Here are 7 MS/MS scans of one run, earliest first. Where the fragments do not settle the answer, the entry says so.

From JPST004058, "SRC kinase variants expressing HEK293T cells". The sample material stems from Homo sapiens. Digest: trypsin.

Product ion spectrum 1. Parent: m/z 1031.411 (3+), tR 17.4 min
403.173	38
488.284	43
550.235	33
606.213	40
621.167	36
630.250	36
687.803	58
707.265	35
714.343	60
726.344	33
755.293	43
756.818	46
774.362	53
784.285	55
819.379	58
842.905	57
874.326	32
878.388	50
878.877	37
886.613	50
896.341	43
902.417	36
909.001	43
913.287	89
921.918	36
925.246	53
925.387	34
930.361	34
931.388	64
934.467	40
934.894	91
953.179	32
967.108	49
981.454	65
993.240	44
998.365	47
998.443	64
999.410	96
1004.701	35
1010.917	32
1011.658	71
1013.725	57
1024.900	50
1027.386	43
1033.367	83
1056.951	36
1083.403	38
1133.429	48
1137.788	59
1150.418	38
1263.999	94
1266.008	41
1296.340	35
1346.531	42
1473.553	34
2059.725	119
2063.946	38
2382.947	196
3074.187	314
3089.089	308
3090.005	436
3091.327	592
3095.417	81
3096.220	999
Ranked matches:
1) SGGNSYGSGGASY(+79.97)NPGSHGGYGGGSGGGSSYQGK (prob. 0.20)
2) SGGNSYGSGGASYNPGSHGGY(+79.97)GGGSGGGSSYQGK (prob. 0.15)
3) SGGNSYGSGGASYNPGSHGGYGGGS(+79.97)GGGSSYQGK (prob. 0.10)
4) SGGNSYGSGGASYNPGS(+79.97)HGGYGGGSGGGSSYQGK (prob. 0.10)
Localization is not certain.
Neutral mass: 3091.211 Da
Interpreted peaks (top candidate): 606.213 b7-NH3; 726.344 y7; 925.387 y21-H2O^2; 1083.403 b24^2; 1263.999 y28^2; 1473.553 b33^2; 2382.947 y26

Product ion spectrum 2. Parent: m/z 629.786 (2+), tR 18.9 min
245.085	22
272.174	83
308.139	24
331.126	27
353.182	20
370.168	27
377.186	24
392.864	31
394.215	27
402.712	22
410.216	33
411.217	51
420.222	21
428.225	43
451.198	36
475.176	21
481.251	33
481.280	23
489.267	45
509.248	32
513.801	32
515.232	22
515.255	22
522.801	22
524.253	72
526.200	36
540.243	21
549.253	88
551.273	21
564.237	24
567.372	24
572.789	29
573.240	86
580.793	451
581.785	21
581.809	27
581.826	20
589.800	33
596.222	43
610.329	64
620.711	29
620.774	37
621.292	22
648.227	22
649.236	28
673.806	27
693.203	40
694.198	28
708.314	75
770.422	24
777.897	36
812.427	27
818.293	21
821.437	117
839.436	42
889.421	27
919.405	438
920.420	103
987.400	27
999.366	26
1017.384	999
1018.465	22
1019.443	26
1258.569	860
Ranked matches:
1) IKPNLS(+79.97)SS(+79.97)PR (prob. 0.85)
2) IKPNLS(+79.97)S(+79.97)SPR (prob. 0.15)
Localization is not certain.
Molecular formula: C47H85N15O21P2 | Calculated mass: 1257.5520 Da | Bond coverage: 5 of 9 | Protein's organism: Homo sapiens | Neutral mass: 1257.557 Da | Order not fixed by the main ion series: P3-L5, S7-S8, P9-R10
Interpreted peaks (top candidate): 272.174 y2; 428.225 y4-H3PO4; 524.253 y9-H3PO4^2; 526.200 y4; 564.237 y9-H2O^2; 573.240 y9^2; 580.793 parent-H3PO4^2; 620.774 parent-H2O^2; 693.203 y5; 708.314 y6-H3PO4; 889.421 b8-H3PO4; 919.405 y8-H3PO4; 987.400 b8; 999.366 y8-H2O; 1017.384 y8; 1258.569 parent

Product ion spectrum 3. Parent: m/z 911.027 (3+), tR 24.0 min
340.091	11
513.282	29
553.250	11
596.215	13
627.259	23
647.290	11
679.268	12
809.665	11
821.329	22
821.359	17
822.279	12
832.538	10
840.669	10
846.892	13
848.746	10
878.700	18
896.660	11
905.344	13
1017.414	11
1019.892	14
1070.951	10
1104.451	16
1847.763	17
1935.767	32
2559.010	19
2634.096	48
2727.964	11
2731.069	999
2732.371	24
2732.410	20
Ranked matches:
1) ATS(+79.97)PSSSVSGDFDDGHHSVST(+79.97)PGPSR (prob. 0.25)
2) ATS(+79.97)PSSSVSGDFDDGHHSVS(+79.97)TPGPSR (prob. 0.10)
3) ATS(+79.97)PSSSVSGDFDDGHHS(+79.97)VSTPGPSR (prob. 0.10)
Localization is not certain.
Neutral mass: 2730.059 Da
Interpreted peaks (top candidate): 340.091 b3; 513.282 y5; 846.892 y16-H3PO4^2; 905.344 parent-NH3^3; 1017.414 y19^2; 1104.451 y21^2; 1847.763 y17; 2559.010 y24; 2731.069 parent

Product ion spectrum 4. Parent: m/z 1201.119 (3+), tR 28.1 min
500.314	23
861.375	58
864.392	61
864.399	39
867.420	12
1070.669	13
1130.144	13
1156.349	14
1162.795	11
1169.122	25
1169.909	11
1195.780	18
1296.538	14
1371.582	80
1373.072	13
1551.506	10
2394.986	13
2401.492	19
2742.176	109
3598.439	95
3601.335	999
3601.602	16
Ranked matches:
1) EVEEDSEDEEMSEDEEDDS(+79.97)S(+79.97)GEEVVIPQKK (prob. 0.15)
2) EVEEDS(+79.97)EDEEMSEDEEDDSS(+79.97)GEEVVIPQKK (prob. 0.10)
3) EVEEDS(+79.97)EDEEMSEDEEDDS(+79.97)SGEEVVIPQKK (prob. 0.10)
4) EVEEDSEDEEMS(+79.97)EDEEDDSS(+79.97)GEEVVIPQKK (prob. 0.10)
Localization is not certain.
Neutral mass: 3600.335 Da
Interpreted peaks (top candidate): 500.314 y4; 861.375 y15-H3PO4^2; 3601.335 parent

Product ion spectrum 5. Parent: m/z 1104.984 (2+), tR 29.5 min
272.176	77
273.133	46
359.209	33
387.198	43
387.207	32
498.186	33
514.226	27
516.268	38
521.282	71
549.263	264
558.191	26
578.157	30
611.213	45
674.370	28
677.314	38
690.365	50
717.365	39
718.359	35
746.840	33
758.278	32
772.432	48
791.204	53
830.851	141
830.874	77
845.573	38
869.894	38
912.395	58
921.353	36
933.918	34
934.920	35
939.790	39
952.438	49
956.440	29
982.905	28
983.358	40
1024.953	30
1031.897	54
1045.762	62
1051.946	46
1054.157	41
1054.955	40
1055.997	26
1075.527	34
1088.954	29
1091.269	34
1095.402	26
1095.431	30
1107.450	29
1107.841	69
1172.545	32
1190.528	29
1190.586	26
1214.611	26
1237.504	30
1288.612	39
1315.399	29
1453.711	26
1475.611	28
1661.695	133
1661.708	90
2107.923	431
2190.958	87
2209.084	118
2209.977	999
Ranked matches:
1) GSQLYPAQQTDVYY(+79.97)QDPR (prob. 0.80)
2) GSQLYPAQQTDVY(+79.97)YQDPR (prob. 0.05)
Localization is not certain.
Protein's organism: Homo sapiens | Neutral mass: 2207.953 Da
Interpreted peaks (top candidate): 272.176 y2; 387.198 y3; 549.263 b5; 717.365 b7; 758.278 y5; 830.851 y13^2; 912.395 y14^2; 921.353 y6; 956.440 b9-NH3; 1055.997 parent-H3PO4^2; 1172.545 b11-NH3; 1288.612 b12; 1475.611 y11-NH3

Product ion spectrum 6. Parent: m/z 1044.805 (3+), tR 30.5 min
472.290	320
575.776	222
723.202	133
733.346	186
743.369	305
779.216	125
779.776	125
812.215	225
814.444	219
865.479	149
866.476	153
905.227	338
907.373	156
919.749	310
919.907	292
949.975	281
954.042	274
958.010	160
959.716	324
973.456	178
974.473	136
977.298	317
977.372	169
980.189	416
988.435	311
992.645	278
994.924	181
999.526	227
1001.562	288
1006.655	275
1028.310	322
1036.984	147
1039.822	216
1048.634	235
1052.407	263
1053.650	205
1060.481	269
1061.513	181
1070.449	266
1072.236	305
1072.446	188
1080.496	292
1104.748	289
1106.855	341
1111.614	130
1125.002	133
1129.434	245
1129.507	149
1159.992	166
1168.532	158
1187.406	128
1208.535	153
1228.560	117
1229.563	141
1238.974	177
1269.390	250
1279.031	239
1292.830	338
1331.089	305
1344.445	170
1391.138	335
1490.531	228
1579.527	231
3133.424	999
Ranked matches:
1) ASVVDPSTESSPAPQEGSEQPAS(+79.97)PASPLSSR (prob. 0.50)
2) ASVVDPSTESSPAPQEGS(+79.97)EQPASPASPLSSR (prob. 0.05)
Localization is not certain.
Neutral mass: 3131.393 Da
Interpreted peaks (top candidate): 814.444 y8; 973.456 b10; 988.435 y19^2; 1036.984 y20^2; 1060.481 b11; 1080.496 y21^2; 1228.560 b13; 1229.563 b13+i; 1331.089 y26^2

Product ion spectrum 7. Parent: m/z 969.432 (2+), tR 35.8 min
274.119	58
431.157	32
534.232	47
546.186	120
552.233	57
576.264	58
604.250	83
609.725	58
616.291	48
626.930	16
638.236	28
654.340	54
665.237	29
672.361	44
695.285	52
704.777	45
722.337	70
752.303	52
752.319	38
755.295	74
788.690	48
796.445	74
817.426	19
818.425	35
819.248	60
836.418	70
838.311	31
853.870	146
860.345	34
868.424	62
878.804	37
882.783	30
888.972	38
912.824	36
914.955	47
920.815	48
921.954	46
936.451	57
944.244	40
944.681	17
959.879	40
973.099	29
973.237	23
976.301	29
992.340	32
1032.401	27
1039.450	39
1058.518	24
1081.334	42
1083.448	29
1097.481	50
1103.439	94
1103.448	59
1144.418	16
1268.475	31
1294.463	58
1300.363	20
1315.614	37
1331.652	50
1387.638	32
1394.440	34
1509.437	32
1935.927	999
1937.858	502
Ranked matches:
1) YSDVSGLLANYTDPQS(+79.97)K (prob. 0.60)
2) YSDVSGLLANYT(+79.97)DPQSK (prob. 0.30)
Localization is not certain.
Protein's organism: Homo sapiens | Neutral mass: 1936.849 Da
Interpreted peaks (top candidate): 552.233 b5; 722.337 b7; 755.295 y6; 1032.401 y8; 1103.439 y9; 1937.858 parent